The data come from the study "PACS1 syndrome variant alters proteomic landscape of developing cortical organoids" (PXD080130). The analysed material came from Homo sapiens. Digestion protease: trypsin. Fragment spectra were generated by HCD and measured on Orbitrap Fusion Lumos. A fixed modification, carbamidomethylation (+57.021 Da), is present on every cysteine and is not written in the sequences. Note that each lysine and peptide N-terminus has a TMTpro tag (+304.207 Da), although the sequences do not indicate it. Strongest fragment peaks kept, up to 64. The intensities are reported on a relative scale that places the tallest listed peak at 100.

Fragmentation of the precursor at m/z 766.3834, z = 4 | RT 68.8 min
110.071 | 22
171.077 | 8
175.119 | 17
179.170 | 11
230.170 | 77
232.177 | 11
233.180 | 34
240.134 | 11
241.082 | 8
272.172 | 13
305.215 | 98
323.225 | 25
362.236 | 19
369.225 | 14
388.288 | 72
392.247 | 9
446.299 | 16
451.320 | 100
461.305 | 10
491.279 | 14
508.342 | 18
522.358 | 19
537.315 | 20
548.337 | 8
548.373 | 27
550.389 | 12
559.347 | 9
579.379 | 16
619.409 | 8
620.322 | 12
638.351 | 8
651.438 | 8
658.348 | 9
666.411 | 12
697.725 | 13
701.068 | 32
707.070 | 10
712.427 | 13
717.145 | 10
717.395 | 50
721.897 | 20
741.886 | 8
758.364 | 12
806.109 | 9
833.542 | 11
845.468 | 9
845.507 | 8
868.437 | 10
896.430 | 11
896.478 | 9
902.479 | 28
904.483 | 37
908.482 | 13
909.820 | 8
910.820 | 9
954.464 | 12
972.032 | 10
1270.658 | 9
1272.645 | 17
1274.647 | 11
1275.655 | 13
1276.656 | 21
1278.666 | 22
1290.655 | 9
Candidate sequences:
1. GEES(ph)S(ph)EEEEKGYKGK 40%
2. GEES(ph)SEEEEKGY(ph)KGK 25%
3. GEESS(ph)EEEEKGY(ph)KGK 20%
Localization is not certain.
Source protein: HIRA-interacting protein 3 (HIRIP3, Q9BW71)
Location: 156-170
Precursor neutral mass: 3061.504 Da
Annotated peaks for the first candidate: y1 = 451.320; tag ion = 305.215; b1 = 362.236; y2 = 508.342; b2 = 491.279; b3 = 620.322; prec-H3PO4++++ = 741.886